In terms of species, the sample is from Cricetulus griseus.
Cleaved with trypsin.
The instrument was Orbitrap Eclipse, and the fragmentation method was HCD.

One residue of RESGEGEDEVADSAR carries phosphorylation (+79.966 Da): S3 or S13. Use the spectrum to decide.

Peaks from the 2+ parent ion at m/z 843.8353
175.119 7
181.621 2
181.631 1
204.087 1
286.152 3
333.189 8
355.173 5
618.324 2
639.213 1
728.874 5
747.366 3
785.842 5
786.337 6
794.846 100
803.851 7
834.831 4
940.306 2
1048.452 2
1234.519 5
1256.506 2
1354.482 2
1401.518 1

The fragment evidence, y(3) at 333.189, y(7) at 747.366 and y(12) at 1234.519, agrees with S3 but not with S13. The site turns out to be S3: RES[Phospho]GEGEDEVADSAR.

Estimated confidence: very strong, 99%
Marked peaks: {"y(1)": 175.119, "b(2)": 286.152, "y(3)": 333.189, "b(3)-H3PO4": 355.173, "y(6)": 618.324, "b(5)": 639.213, "y(7)": 747.366, "prec-H3PO4 2+": 794.846, "prec-H2O 2+": 834.831, "b(8)": 940.306, "y(10)": 1048.452, "y(12)": 1234.519, "b(12)-H3PO4": 1256.506, "b(12)": 1354.482, "y(13)": 1401.518}